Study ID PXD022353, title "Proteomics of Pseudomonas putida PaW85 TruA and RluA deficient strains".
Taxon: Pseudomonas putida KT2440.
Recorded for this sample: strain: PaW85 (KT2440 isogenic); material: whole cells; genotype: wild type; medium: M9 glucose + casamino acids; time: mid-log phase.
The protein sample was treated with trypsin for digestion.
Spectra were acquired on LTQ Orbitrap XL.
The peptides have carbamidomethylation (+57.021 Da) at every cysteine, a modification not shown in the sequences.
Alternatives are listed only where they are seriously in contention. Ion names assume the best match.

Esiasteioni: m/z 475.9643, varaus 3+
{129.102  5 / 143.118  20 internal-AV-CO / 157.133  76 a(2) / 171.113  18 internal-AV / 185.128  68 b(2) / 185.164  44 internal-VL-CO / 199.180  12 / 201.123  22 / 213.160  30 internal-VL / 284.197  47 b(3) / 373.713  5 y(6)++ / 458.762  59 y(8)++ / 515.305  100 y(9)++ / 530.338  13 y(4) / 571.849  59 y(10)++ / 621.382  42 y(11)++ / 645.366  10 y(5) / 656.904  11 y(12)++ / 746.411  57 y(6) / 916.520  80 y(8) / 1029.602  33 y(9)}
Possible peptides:
- LAVLLGITDKNLR: 0.99
Elemental formula: C64H116N18O18
Monoisotopic mass: 1424.8715 Da
Matched intensity: 95%
Bond coverage: 8 of 12
From protein: Carbamoyl phosphate synthase large chain (carB, Q88DU6)
Location: 502-514
Species: Pseudomonas putida
Measured neutral mass: 1424.871 Da